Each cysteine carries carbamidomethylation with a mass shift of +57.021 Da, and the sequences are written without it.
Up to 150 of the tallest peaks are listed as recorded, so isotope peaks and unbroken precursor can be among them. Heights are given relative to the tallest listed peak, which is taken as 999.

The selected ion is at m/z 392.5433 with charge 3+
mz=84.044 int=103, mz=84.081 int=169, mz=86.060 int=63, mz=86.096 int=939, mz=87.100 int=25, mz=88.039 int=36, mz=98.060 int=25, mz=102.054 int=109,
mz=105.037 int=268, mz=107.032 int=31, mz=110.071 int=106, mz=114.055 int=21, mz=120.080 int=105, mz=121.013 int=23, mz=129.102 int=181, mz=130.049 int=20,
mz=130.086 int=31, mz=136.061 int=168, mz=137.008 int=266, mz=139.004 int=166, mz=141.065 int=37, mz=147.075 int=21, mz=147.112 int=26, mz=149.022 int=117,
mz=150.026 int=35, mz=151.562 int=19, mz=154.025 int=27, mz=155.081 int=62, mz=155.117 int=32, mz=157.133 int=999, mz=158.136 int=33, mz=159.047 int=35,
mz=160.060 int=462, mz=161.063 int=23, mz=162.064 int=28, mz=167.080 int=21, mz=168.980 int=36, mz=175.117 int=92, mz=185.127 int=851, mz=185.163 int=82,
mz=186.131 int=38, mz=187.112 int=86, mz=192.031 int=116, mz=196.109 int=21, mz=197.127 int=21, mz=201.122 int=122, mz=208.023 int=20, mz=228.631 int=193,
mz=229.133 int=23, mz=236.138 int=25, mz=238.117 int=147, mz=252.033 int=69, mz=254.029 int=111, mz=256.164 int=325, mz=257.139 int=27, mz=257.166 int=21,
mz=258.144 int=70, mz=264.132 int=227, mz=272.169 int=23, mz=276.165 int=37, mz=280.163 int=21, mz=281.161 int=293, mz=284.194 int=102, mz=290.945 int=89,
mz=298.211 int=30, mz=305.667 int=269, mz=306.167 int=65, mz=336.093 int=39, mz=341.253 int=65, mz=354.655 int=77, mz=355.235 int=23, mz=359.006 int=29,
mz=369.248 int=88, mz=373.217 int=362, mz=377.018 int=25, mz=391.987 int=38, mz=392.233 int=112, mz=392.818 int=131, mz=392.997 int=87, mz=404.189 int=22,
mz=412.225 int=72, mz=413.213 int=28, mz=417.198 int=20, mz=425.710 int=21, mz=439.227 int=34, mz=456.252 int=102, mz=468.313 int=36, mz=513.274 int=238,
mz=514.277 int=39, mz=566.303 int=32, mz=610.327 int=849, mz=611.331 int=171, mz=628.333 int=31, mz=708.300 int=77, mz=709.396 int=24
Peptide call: ALALVPGT(+79.97)PTR (confident)
Chemical formula: C49H87N14O17P
Theoretical neutral mass: 1174.6111 Da
Measured neutral mass: 1174.608 Da
Order not shown by the fragments: A1-L2, P6-T8
Fragment assignments: 86.096 = imm. L/I, 87.100 = imm. L/I iso1, 155.081 = int. PG, 157.133 = a2, 158.136 = a2 iso1, 175.117 = y1, 185.127 = b2, 186.131 = b2 iso1, 187.112 = y3++, 197.127 = int. VP, 228.631 = y4-H3PO4++, 229.133 = y4-H3PO4++ iso1, 256.164 = b3, 257.139 = y5-H3PO4++, 257.166 = b3 iso1, 276.165 = y2, 284.194 = int. ALV, 298.211 = int. LAL, 305.667 = y6-H3PO4++, 306.167 = y6-H3PO4++ iso1, 336.093 = int. PGT(+79.97), 341.253 = a4, 354.655 = y6++, 369.248 = b4, 373.217 = y3, 404.189 = y7++, 456.252 = y4-H3PO4, 468.313 = b5, 513.274 = y5-H3PO4, 514.277 = y5-H3PO4 iso1, 610.327 = y6-H3PO4, 611.331 = y6-H3PO4 iso1, 708.300 = y6, 709.396 = y7-H3PO4

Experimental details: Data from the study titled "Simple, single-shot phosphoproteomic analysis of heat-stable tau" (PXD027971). Species in the dataset: Macaca mulatta and Rattus norvegicus. The digestion used trypsin. Spectra were acquired on Q Exactive.